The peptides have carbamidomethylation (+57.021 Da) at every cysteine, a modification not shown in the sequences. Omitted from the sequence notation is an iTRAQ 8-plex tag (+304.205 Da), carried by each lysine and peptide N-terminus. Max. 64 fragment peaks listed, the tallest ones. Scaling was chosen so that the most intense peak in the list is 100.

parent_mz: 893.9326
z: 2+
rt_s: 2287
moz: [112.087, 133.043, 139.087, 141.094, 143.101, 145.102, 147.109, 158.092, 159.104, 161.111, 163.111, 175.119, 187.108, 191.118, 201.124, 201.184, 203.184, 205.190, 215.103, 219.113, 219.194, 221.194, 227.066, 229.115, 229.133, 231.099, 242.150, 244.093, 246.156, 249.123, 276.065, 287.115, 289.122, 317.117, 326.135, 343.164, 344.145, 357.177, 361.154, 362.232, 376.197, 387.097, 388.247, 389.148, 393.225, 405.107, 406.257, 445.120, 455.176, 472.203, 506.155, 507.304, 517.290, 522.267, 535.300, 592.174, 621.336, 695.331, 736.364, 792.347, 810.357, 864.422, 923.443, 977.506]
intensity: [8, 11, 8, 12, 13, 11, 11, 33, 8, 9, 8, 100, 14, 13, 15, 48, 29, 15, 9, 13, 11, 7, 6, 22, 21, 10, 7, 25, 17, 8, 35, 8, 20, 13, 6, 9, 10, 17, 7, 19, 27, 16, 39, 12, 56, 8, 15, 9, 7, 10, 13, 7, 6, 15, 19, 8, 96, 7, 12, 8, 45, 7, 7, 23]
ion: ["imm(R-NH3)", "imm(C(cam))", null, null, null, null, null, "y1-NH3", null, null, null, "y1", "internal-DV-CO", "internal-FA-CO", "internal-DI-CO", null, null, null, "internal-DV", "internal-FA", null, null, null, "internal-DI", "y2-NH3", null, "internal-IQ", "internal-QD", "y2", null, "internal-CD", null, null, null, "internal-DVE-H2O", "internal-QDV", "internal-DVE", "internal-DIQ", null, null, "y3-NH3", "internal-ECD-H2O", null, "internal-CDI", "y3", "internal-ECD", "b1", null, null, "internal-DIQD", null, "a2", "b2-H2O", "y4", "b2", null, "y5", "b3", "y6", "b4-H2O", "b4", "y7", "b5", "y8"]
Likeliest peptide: TECDIQDVEFAR - secure
Modified residues: only the fixed ones; Formula: C68[13C]7H119N20[15N]O27S; Calculated mass: 1785.8510 Da; Mass error: -0.2 ppm; Bonds covered: 11 of 11; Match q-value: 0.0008; Observed mass: 1785.851 Da

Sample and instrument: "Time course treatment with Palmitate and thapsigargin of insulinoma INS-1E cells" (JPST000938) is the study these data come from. Taxonomy: Rattus rattus. Digestion enzyme: trypsin. Fragment spectra were generated by HCD and measured on LTQ Orbitrap Velos.